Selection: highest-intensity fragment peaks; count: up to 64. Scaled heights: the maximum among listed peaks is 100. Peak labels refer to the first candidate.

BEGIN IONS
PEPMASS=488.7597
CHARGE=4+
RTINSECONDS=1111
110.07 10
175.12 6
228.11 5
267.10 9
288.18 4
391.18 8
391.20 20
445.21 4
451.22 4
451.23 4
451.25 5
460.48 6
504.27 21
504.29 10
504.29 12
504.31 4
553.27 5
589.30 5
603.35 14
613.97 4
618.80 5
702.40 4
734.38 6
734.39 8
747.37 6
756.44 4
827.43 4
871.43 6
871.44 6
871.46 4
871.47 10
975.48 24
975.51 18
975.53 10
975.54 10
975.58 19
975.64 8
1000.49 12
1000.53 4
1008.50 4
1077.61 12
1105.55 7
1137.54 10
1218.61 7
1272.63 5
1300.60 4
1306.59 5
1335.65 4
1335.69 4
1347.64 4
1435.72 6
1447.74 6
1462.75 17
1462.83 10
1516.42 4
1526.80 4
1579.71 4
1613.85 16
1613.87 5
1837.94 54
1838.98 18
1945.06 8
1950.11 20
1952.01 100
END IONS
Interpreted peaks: 175.12 (y1 +R), 391.20 (y3 +TD), 504.27 (y4 +I), 603.35 (y5 +V), 734.39 (y6 +M), 871.44 (y7 +H), 1000.49 (y8 +E), 1137.54 (y9 +H), 1526.80 (y12 +YLI), 1613.85 (y13 +S), 1838.98 (y15 +PQ), 589.30 (b5), 702.40 (b6 +L), 1218.61 (b10), 1952.01 (parent)
Interpretation: LPQSYLIHEHMVITDR 99%
Mass error: +5.7 ppm | Backbone bonds with an ion: 13 of 15 | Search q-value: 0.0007 | Measured neutral mass: 1951.010 Da | Order taken from the database: P2-Q3, T14-D15

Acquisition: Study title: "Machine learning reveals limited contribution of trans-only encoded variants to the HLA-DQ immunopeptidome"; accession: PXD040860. Sample source (organism): Homo sapiens. Sample details: run type: fraction series; strain: IHW09063; material: HLA-homozygous B lymphoblastoid cells; medium: RPMI with 15% fetal bovine serum and sodium pyruvate; extract: HLA-DQ-bound peptides (SPVL3 antibody affinity eluate); fraction: RP-HPLC fraction 21. The peptides went into the measurement without being digested by a protease. The instrument used was TripleTOF 5600.